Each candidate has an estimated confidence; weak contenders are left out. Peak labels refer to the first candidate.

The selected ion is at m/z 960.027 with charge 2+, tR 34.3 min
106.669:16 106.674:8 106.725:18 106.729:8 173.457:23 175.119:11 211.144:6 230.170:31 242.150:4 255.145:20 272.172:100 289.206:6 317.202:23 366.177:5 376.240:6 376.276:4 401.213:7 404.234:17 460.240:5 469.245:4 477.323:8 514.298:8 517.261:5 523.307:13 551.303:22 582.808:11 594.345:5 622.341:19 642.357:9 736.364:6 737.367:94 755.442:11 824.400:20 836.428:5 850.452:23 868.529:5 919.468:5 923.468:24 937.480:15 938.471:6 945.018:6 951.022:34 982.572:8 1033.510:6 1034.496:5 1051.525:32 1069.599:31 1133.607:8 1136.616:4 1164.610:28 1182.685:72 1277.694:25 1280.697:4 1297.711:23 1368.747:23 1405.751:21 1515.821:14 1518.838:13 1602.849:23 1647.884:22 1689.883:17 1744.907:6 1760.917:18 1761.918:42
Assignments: y1 175.12, y2 272.17, y3 401.21, y4 514.30, y5 642.36, y6 755.44, y7 868.53, y8 982.57, y9 1069.60, y10 1182.69, y11 1297.71, y12 1368.75, y13 1515.82, y14 1602.85, b1 317.20, b2 404.23, b3 551.30, b4 622.34, b5 737.37, b6 850.45, b7 937.48, b8 1051.53, b9 1164.61, b10 1277.69, b11 1405.75, b12 1518.84, b13 1647.88, y2-NH3 255.15, b7-H2O 919.47, b8-H2O 1033.51, b8-NH3 1034.50, a1 289.21, a2 376.24, a3 523.31, a4 594.35, a9 1136.62, prec-H2O²⁺ 951.02, internal LQ 242.15, intact tag 230.17
Leading candidate: (tmt)-SSFADISNLLQIEPR
Probability: 0.99
Molecular formula: C82[13C]4H140N21[15N]O27 | Bond coverage: 14 of 14 | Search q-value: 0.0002 | Residues the ladder does not order: none

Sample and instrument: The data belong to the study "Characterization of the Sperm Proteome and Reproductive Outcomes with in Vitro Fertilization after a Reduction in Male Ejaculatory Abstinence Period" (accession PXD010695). Organism of origin: Homo sapiens. Sperm proteins digested with trypsin; label-free LC-MS/MS proteomics and analysis of lysine modifications (trimethyl, butyryl, propionyl, malonyl). Conditions of this sample: material: sperm from semen; clinical group: normal. Digested with trypsin. Note that the data were acquired on Orbitrap Fusion with HCD fragmentation.